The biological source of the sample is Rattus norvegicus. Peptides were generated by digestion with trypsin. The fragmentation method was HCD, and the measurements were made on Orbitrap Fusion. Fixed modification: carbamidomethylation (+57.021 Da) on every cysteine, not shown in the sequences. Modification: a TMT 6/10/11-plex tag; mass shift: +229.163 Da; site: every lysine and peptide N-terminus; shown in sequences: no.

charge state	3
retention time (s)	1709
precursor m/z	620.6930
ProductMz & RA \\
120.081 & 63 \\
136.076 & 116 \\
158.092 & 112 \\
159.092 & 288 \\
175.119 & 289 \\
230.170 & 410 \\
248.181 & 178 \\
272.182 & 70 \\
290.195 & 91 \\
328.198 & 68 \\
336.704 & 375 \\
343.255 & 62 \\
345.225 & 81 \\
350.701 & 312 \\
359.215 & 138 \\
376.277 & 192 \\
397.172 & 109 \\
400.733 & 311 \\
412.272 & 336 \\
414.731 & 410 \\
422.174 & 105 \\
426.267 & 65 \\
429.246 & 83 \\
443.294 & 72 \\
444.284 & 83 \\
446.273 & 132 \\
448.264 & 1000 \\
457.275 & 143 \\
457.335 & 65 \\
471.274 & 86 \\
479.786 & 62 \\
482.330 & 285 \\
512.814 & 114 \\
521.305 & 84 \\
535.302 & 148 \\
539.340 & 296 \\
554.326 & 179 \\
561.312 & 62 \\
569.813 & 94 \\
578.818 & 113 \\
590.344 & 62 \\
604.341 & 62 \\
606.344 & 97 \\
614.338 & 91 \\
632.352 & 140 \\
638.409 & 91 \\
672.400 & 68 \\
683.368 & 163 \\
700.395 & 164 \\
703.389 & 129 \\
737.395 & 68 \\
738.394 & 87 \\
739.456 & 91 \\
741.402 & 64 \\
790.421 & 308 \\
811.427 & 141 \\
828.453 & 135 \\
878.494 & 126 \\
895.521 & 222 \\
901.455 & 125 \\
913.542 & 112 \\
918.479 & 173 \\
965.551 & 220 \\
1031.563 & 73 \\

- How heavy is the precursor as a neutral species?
  1859.057 Da. Working: subtract the proton mass 1.00728 from the m/z, then multiply by 3.

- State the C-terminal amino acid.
  K, that is, lysine.

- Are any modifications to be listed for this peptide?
  No modifications to list.

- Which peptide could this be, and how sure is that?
  1. LRPPSDPETVYK (high)

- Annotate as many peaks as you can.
  376.28 → y1
539.34 → y2
638.41 → y3
739.46 → y4
965.55 → y6
343.26 → b1
895.52 → b6
448.26 → b6²⁺
561.31 → b8²⁺
482.33 → b2-NH3
290.20 → b3-NH3²⁺
878.49 → b6-NH3
397.17 → PPSD internal
136.08 → Imm-Y
230.17 → intact tag
Looks chimeric with: RGQEQLQSAWTGLR (3+, m/z 620.34): y1 175.12, y3 345.23, b2 443.29, y4 446.27, y5 632.35, b4 700.40, y6 703.39, y7 790.42, b5 828.45, y8 918.48, y9 1031.56